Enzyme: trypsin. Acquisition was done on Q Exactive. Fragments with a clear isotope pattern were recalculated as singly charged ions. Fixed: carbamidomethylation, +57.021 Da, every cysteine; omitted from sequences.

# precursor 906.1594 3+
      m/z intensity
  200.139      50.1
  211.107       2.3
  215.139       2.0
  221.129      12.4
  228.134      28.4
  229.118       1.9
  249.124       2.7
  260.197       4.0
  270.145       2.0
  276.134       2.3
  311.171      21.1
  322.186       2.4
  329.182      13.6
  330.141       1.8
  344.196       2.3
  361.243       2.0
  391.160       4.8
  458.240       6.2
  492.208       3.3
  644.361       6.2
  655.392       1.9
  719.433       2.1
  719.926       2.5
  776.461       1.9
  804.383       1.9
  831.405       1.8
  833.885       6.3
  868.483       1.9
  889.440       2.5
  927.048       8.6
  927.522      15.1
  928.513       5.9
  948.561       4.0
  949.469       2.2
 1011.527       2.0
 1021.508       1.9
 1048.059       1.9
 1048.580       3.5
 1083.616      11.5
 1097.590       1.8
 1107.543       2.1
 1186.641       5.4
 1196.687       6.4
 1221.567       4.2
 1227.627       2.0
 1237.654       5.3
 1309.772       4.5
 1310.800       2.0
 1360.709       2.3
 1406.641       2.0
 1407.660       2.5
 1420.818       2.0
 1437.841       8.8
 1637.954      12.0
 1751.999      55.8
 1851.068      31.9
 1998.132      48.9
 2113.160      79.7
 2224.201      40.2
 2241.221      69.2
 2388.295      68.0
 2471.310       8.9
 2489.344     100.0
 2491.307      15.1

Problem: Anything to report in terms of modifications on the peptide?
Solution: No modification to report.

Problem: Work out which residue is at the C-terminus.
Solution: Lysine (K)

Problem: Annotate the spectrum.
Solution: a2 at 200.139 | b2-NH3 at 211.107 | internal IT at 215.139 | internal TF-CO at 221.129 | b2 at 228.134 | internal TF at 249.124 | y2 at 260.197 | internal FQ at 276.134 | b3-H2O at 311.171 | b3 at 329.182 | y3 at 361.243 | internal FQD at 391.160 | b4-H2O at 458.240 | internal TFQD at 492.208 | y6 at 644.361 | y12^2+ at 655.392 | y13^2+ at 719.433 | y9 at 927.522 | y19-NH3^2+ at 1048.580 | y10 at 1083.616 | y11 at 1196.687 | y12 at 1309.772 | y13-NH3 at 1420.818 | y13 at 1437.841 | y15 at 1637.954 | y16 at 1751.999 | y17 at 1851.068 | y18 at 1998.132 | y19 at 2113.160 | y20-NH3 at 2224.201 | y20 at 2241.221 | y21 at 2388.295 | y22-H2O at 2471.310 | y22 at 2489.344

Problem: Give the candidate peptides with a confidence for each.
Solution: NITFQDFVNSLQIIRPSVGPETLK [confident]

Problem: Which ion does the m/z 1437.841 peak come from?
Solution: m/z 1437.841 = y13; the last 13 residues (QIIRPSVGPETLK), charge 1+.

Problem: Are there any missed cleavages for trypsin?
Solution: No.

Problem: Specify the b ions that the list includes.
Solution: b2 and b3.